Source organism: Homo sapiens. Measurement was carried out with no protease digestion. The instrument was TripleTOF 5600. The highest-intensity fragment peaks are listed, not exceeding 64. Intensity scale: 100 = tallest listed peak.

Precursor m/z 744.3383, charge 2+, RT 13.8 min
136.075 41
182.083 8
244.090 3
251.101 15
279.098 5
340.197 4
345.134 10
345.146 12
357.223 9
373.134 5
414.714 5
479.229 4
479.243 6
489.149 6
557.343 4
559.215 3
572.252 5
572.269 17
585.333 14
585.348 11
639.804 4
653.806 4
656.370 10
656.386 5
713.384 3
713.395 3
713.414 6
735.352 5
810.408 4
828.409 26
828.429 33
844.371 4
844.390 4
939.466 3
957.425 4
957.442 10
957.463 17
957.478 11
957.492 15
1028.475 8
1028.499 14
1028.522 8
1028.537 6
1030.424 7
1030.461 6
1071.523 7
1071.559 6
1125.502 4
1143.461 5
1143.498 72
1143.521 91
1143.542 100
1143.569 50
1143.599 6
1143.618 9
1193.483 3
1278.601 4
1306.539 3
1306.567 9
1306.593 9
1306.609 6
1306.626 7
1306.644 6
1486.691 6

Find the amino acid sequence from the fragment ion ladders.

The precursor has m/z 744.3383 and charge 2+, which gives a neutral mass of 1486.662 Da.

The b ions, taken from the N-terminus, build up from a proton (1.007):
b ion 357.223: +356.216 = an open gap
b ion 585.333: +228.110 = a gap, perhaps D + L/I, or E + V, or M + P
b ion 656.370: +71.037 = A
b ion 713.395: +57.025 = G
b ion 828.429: +115.034 = D
b ion 957.463: +129.034 = E
b ion 1028.499: +71.036 = A
b ion 1143.521: +115.022 = D
b ion 1306.593: +163.072 = Y
MH+ less water exceeds the last b ion by 163.07, corresponding to Y

These steps get as far as [gap 356.216][gap 228.110]AGDEADYY, leaving the gaps open.

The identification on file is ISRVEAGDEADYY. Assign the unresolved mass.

356.216 Da is ISR, whose residues add up to 356.217.
228.110 Da is VE, whose residues add up to 228.111.
The whole peptide comes to 1486.658 Da, against 1486.662 measured.

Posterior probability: 0.99
Fragment matches: y1 at 182.083, y2 at 345.146, b3 at 357.223, b5 at 585.333, b6 at 656.370, b7 at 713.395, b8 at 828.429, b8^2 at 414.714, b9 at 957.463, b9^2 at 479.229, b10 at 1028.499, b11 at 1143.521, b11^2 at 572.269, b12 at 1306.593, b12^2 at 653.806, b3-17 at 340.197, b8-18 at 810.408, b9-18 at 939.466, b11-18 at 1125.502, a5 at 557.343, a12 at 1278.601, internal-AGD at 244.090, internal-EAGD at 373.134, immonium Y at 136.075